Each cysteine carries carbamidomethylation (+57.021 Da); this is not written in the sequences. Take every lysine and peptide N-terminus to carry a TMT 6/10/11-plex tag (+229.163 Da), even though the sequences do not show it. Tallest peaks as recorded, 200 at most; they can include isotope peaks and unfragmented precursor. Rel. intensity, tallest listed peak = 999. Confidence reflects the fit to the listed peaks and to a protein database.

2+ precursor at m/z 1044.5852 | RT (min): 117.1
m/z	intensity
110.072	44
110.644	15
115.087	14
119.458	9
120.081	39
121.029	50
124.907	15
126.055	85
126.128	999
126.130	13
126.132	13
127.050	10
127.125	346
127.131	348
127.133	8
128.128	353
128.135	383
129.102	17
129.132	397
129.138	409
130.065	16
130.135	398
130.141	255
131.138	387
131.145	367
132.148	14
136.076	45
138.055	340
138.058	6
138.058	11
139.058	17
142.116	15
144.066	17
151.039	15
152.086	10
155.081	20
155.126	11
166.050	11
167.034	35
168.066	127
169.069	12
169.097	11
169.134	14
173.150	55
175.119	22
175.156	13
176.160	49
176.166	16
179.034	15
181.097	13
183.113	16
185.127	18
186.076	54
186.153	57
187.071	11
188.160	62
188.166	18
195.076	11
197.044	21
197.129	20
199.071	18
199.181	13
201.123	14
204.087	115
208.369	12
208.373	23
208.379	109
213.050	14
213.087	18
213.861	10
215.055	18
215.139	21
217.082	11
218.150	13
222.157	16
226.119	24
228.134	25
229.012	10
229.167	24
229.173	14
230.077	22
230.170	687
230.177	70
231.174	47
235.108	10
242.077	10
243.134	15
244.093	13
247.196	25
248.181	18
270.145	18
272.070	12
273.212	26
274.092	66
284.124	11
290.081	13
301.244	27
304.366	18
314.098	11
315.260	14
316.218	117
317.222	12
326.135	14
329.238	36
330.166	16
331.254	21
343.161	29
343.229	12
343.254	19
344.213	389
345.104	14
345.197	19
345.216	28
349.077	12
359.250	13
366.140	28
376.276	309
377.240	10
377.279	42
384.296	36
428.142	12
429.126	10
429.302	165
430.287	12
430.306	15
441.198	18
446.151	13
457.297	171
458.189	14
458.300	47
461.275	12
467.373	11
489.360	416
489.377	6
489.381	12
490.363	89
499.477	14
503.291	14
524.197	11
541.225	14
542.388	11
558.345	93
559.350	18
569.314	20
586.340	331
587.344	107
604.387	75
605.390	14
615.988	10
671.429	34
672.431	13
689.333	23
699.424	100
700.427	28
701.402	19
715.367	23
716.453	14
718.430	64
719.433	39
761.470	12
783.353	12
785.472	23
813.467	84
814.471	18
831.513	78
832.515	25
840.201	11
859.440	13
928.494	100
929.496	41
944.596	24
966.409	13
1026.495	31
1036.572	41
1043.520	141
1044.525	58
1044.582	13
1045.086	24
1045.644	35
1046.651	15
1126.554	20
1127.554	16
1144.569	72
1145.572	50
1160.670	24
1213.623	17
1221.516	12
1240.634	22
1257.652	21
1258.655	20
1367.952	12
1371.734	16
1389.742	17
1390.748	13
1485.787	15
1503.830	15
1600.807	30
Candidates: {"NLELNDDTILNDIK": "firm"}
PTMs: only the fixed ones
Molecular formula: C85[13C]8H156N20[15N]2O31
Order taken from the database: D7-T8
Annotated peaks: 126.128 reporter, 126.130 reporter, 126.132 reporter, 127.125 reporter, 127.131 reporter, 127.133 reporter, 128.128 reporter, 128.135 reporter, 129.132 reporter, 129.138 reporter, 130.135 reporter, 130.141 reporter, 131.138 reporter, 131.145 reporter, 132.148 reporter 13C, 197.129 internal TI-H2O, 199.071 internal DT-H2O, 215.139 internal TI, 217.082 internal DT, 228.134 internal LN, 230.077 internal ND, 230.170 intact tag, 231.174 intact tag 13C, 243.134 internal LE, 316.218 a1, 317.222 a1 13C, 330.166 internal DTI, 343.161 internal LND, 344.213 b1, 345.104 internal NDD, 345.216 b1 13C, 359.250 y1-NH3, 376.276 y1, 377.279 y1 13C, 429.302 a2, 430.306 a2 13C, 446.151 internal NDDT, 457.297 b2, 458.189 internal LNDD, 458.300 b2 13C, 489.360 y2, 490.363 y2 13C, 558.345 a3, 559.350 a3 13C, 569.314 b3-NH3, 586.340 b3, 587.344 b3 13C, 604.387 y3, 605.390 y3 13C, 671.429 a4, 672.431 a4 13C, 699.424 b4, 700.427 b4 13C, 701.402 y4-NH3, 718.430 y4, 719.433 y4 13C, 785.472 a5, 813.467 b5, 814.471 b5 13C, 831.513 y5, 832.515 y5 13C, 928.494 b6, 929.496 b6 13C, 944.596 y6, 1026.495 b7-NH3, 1044.582 p++, 1045.086 p++ 13C, 1126.554 b8-H2O, 1127.554 b8-H2O 13C, 1144.569 b8, 1145.572 b8 13C, 1160.670 y8, 1240.634 b9-NH3, 1257.652 b9, 1258.655 b9 13C, 1371.734 y10-H2O, 1389.742 y10, 1390.748 y10 13C, 1485.787 y11-NH3

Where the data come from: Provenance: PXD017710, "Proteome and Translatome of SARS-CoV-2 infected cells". The sample was taken from Homo sapiens. Proteins were digested with trypsin. Fragmentation by HCD; spectra measured on Q Exactive HF.